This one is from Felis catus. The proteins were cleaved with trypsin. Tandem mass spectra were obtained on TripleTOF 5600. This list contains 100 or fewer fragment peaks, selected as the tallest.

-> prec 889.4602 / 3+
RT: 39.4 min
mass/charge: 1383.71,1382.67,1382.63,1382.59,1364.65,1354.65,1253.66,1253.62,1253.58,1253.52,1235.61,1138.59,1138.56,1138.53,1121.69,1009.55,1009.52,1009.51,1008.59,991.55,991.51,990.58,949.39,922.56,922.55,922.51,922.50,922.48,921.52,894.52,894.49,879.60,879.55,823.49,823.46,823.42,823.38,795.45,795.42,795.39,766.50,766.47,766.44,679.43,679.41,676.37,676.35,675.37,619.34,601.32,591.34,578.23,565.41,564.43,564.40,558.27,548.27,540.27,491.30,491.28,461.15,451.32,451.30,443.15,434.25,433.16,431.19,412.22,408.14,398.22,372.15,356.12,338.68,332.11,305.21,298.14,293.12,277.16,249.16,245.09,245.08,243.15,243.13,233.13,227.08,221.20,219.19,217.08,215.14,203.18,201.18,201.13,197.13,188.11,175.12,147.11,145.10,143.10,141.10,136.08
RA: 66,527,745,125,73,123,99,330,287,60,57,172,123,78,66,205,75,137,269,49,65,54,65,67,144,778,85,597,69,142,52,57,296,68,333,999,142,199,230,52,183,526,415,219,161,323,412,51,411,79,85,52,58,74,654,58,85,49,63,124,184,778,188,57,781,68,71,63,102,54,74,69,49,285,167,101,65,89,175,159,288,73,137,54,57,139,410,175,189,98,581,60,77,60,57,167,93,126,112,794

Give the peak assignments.
mz,ion
451.32,y1 +K[iTRAQ8plex]
564.40,y2 +I
679.43,y3 +D
766.47,y4 +S
879.55,y5 +I
1008.59,y6 +E
1121.69,y7 +L
922.48,y13^2+
434.25,b1 +[iTRAQ8plex]-E
491.28,b2 +G
619.34,b3 +Q
676.35,b4 +G
823.42,b5 +F
922.50,b6 +V
1009.52,b7 +S
1138.56,b8 +E
1253.58,b9 +D
1382.63,b10 +E
990.58,y6-H2O
991.55,y6-NH3
601.32,b3-H2O
991.51,b7-H2O
1235.61,b9-H2O
1364.65,b10-H2O
591.34,a3
1354.65,a10
215.14,internal LE-CO
217.08,internal SE
243.13,internal LE
245.08,internal ED
249.16,internal YL-CO
277.16,internal YL
332.11,internal SED
461.15,internal SEDE
136.08,Imm-Y
305.21,intact tag

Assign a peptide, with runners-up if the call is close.
1. [iTRAQ8plex]-EGQGFVSEDEYLEISDIK[iTRAQ8plex] (0.99)

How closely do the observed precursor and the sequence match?
The error is +0.1 ppm, given a calculated m/z of 889.4601.

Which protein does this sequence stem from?
Ig-like domain-containing protein (OPCML, A0ABI7ZQ44), residues 176 to 193.